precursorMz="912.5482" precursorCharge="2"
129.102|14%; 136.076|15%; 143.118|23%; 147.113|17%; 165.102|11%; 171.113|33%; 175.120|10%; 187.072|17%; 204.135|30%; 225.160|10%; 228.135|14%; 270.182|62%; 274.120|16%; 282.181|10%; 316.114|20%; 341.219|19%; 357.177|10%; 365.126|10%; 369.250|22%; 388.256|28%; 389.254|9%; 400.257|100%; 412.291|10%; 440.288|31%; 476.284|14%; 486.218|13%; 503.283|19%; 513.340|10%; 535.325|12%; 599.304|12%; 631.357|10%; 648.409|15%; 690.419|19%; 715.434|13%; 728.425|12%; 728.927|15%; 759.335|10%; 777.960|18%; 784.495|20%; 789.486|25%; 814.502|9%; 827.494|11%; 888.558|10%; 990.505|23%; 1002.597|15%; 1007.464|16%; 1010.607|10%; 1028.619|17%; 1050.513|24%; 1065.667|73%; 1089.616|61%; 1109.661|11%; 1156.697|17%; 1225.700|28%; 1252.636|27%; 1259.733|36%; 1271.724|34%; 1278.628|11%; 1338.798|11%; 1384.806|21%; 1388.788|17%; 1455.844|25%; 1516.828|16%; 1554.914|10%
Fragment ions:
147.113 → y1
388.256 → y4
503.283 → y5
715.434 → y7
814.502 → y8
1156.697 → y11
1271.724 → y12
1384.806 → y13
1455.844 → y14
728.425 → y14 2+
1554.914 → y15
777.960 → y15 2+
827.494 → y16 2+
171.113 → b2
270.182 → b3
369.250 → b4
440.288 → b5
1109.661 → b11
129.102 → y1-H2O
143.118 → a2
412.291 → a5
389.254 → y4 isotope
728.927 → y14 2+ isotope
Likeliest peptide: GIVVAIDKDVVLVDAGLK
Match probability: 0.99
Formula: C83H146N20O25
Explained intensity: 35%
Bond coverage: 11 of 17
Order not shown by the fragments: G1-I2, K8-V10, L12-V13, A15-L17
Further peaks fit a co-eluting peptide: AVGEELC[+57.0215]PALGLTIPVGK, 2+, precursor 912.50. Ions: y2 204.135, b3 228.135, b4 357.177, y4 400.257, b5 486.218, y5 513.340, b6 599.304, b7 759.335, y8 784.495, y11 1065.667, y12 1225.700, y13 1338.798

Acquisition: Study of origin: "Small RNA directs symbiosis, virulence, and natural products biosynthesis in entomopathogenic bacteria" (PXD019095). Sample from Photorhabdus laumondii. The study examines how the Hfq-dependent small RNA ArcZ controls specialized metabolite production in entomopathogenic bacteria by base-pairing with the mRNA of the repressor HexA. Label-free proteomics of bacterial cell pellets was used alongside transcriptomics to describe the regulon. Protein digestion was performed with trypsin. The mass spectrometer was Q Exactive.